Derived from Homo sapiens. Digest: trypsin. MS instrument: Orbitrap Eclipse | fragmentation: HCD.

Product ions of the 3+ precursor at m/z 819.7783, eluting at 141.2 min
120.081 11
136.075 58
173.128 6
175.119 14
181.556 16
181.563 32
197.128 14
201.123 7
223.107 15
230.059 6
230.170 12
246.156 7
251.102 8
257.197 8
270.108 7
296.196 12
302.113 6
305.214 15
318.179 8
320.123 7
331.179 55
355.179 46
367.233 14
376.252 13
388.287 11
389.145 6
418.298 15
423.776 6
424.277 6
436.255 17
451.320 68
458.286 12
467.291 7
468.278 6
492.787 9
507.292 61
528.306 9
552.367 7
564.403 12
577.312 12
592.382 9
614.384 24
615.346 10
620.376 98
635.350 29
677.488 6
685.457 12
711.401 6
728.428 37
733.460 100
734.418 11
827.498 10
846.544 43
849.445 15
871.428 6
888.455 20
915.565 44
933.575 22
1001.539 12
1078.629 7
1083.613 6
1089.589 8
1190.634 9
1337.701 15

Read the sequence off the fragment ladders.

Given a precursor m/z of 819.7783 and a charge of 3+, the neutral mass equals 2456.313 Da.

The y series is read from the C-terminus and starts from water plus a proton (19.018):
y1 451.320: +432.302 = K(+304.21)
y2 614.384: +163.064 = Y
y3 728.428: +114.044 = N
y4 888.455: +160.027 = C(+57.02)
y5 1001.539: +113.084 = L/I
How far from the last y ion to MH+? 1455.78 = an unassigned stretch

b series, read from the N-terminus, beginning at a proton (1.007):
b1 436.255: +435.248 = M with the terminal +304.21
b2 507.292: +71.037 = A
b3 620.376: +113.084 = L/I
b4 733.460: +113.084 = L/I
b5 846.544: +113.084 = L/I
b6 933.575: +87.031 = S

Joining the ladders at b 933.575 and y 1001.539: 523.21 = an unassigned stretch

That gives (+304.21)-MALLLS{523.21}LC(+57.02)NYK(+304.21); these steps do not settle the rest. I and L are not distinguished.

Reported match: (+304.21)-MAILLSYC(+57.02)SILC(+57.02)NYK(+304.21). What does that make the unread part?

- YC(+57.02)SI: calculated 523.210, observed 523.21
Whole peptide: calculated 2456.313 Da, measured 2456.313.

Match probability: 0.99
Labelled peaks: 136.075 is imm. Y, 173.128 is LS-CO internal, 201.123 is LS internal, 223.107 is SY-CO internal, 251.102 is SY internal, 305.214 is intact tag, 436.255 is b1, 451.320 is y1, 507.292 is b2, 592.382 is a3, 614.384 is y2, 620.376 is b3, 711.401 is y3-NH3, 728.428 is y3, 733.460 is b4, 846.544 is b5, 871.428 is y4-NH3, 888.455 is y4, 915.565 is b6-H2O, 933.575 is b6, 1001.539 is y5, 1078.629 is b7-H2O